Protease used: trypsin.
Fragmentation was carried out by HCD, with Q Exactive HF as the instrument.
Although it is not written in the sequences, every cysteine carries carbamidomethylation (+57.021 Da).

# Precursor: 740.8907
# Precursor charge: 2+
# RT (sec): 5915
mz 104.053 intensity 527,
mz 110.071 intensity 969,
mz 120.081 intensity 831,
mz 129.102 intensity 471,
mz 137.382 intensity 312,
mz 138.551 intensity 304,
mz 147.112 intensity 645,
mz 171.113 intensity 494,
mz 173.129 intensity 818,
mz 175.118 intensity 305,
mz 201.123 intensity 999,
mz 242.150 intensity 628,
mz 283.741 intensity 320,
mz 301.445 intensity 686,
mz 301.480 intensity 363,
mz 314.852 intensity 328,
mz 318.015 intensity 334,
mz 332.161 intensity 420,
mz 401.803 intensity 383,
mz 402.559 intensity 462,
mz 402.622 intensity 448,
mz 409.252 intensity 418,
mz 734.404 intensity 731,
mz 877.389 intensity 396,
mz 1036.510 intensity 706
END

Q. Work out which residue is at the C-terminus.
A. Lysine (K)

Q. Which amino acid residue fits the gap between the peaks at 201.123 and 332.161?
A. Here the gap is 131.038, a match for methionine (M) with its residue mass of 131.040.

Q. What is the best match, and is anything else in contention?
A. SLMINTSPVEVYK
Chance of being right: 0.99

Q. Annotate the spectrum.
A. Imm-M at 104.053, y1-H2O at 129.102, y1 at 147.112, a2 at 173.129, b2 at 201.123, b3 at 332.161, y3 at 409.252, y6 at 734.404, y9 at 1036.510

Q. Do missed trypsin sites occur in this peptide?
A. Zero missed sites.